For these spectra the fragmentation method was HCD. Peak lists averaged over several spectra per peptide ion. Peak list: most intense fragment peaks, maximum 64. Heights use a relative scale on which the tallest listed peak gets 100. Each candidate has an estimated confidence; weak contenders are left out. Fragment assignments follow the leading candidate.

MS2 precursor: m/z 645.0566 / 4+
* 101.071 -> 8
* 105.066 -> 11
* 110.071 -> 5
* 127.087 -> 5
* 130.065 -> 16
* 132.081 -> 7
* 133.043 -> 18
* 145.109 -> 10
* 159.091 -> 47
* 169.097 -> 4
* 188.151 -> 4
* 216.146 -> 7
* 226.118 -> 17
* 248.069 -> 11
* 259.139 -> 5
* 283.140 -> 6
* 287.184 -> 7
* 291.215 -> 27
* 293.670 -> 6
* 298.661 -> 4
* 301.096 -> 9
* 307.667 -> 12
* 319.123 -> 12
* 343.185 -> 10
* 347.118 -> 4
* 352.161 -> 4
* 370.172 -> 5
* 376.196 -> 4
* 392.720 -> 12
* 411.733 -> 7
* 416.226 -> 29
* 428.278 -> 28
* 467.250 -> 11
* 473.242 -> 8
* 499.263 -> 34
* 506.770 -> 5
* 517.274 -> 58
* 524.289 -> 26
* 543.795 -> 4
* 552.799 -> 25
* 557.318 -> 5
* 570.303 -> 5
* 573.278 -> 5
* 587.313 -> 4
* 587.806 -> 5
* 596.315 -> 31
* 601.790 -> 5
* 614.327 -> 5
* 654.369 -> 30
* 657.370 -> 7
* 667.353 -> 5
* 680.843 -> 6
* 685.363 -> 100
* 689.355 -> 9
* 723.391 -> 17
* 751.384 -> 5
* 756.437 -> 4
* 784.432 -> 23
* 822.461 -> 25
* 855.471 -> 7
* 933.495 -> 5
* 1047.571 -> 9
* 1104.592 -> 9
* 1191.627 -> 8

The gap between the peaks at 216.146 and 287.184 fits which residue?
The gap equals 71.038 and corresponds to alanine (A), which has a residue mass of 71.037.

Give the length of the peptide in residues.
Residues: 21.

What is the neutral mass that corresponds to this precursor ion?
2576.197 Da, where the mass equals 4 times (m/z − 1.00728).

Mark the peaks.
291.215 → y1
428.278 → y2
557.318 → y3
654.369 → y4
573.278 → y8++
601.790 → y9++
216.146 → b1
287.184 → b2
416.226 → b3
517.274 → b4
614.327 → b5
685.363 → b6
784.432 → b7
855.471 → b8
723.391 → y5-H3PO4
822.461 → y6-H3PO4
411.733 → y6-H3PO4++
1047.571 → y8-H3PO4
524.289 → y8-H3PO4++
1104.592 → y9-H3PO4
552.799 → y9-H3PO4++
1191.627 → y10-H3PO4
689.355 → y11-H3PO4++
499.263 → b4-H2O
596.315 → b5-H2O
667.353 → b6-H2O
188.151 → a1
657.370 → a6
756.437 → a7
169.097 → int PA
226.118 → int PQ
248.069 → int SC(cam)
283.140 → int GPQ
319.123 → int C(cam)W-CO
347.118 → int C(cam)W
370.172 → int SGPQ
101.071 → Imm-Q
110.071 → Imm-H
133.043 → Imm-C(cam)
159.091 → Imm-W
145.109 → intact tag

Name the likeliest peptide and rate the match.
(itraq4)-AAETPAVASC(cam)WSGPQVS(ph)PEHK(itraq4)
Estimated probability: 99%

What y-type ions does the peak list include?
y1, y2, y3, y4, y8 and y9.